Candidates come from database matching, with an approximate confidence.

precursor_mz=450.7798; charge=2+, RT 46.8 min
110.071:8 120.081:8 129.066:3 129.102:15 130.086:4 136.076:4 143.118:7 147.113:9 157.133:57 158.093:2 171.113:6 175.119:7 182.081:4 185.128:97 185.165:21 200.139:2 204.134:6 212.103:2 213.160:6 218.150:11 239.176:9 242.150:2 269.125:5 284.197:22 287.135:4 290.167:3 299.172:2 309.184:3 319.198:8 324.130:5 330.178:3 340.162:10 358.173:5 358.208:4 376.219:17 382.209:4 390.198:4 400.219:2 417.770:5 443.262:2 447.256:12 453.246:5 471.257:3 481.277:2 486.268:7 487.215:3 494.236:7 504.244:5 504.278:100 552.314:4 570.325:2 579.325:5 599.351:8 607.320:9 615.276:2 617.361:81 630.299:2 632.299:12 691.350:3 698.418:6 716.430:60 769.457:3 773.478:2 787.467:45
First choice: IAVIGAGTAK, 0.99
Formula: C40H73N11O12
Cleavages seen: 9 of 9
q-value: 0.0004
Protein match: uroporphyrinogen-III C-methyltransferase (cobA, A0A857DLD4)
Protein's organism: Dehalobacter restrictus
Neutral mass: 899.545 Da
Fragment annotation:
  129.07 int(GA)
  129.10 y(1)-H2O
  130.09 y(1)-NH3
  143.12 int(AV-CO)
  147.11 y(1)
  157.13 a(2)
  171.11 int(AV)
  185.13 b(2)
  185.17 int(VI-CO)
  200.14 y(2)-H2O
  213.16 int(VI)
  218.15 y(2)
  242.15 int(IGA)
  284.20 b(3)
  287.14 int(GAGT)
  299.17 int(IGAG)
  309.18 y(7) 2+
  319.20 y(3)
  358.21 y(4)-H2O
  376.22 y(4)
  447.26 y(5)
  486.27 y(6)-H2O
  504.28 y(6)
  599.35 y(7)-H2O
  617.36 y(7)
  698.42 y(8)-H2O
  716.43 y(8)
  769.46 y(9)-H2O
  787.47 y(9)

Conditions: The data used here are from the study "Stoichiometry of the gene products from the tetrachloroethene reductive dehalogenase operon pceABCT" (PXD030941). The origin of the sample is Dehalobacter restrictus. Digestion protease: trypsin. Mass spectrometer: Orbitrap Exploris 480. Fragmentation method: HCD.